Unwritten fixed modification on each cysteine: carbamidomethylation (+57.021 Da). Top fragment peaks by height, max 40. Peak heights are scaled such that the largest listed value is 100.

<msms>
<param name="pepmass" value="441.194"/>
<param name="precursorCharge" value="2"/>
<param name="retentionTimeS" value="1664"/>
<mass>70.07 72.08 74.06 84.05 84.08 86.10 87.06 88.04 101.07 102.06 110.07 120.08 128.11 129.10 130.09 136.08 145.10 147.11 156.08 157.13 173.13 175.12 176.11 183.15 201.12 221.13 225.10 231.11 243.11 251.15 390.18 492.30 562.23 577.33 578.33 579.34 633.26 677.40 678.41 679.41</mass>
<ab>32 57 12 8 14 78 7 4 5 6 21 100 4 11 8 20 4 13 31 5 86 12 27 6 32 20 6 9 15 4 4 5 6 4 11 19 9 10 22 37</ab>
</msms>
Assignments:
imm F 120.08
y1 156.08
imm H 110.07
a2 221.13
y2 243.11
imm T 74.06
y6 633.26
b2-18 231.11
y5 562.23
y2-18 225.10
y3 390.18
imm D 88.04
Candidate sequences:
#1 FTAGDFSH (fairly high, 90%)
PTMs: none; Molecular formula: C40H52N10O13; Theoretical neutral mass: 880.3715 Da; Explained intensity: 30%; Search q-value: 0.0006; Precursor neutral mass: 880.373 Da; Peptide ends: one end was not made by the enzyme

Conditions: Proteolysis was carried out with trypsin. Spectra were acquired by HCD fragmentation.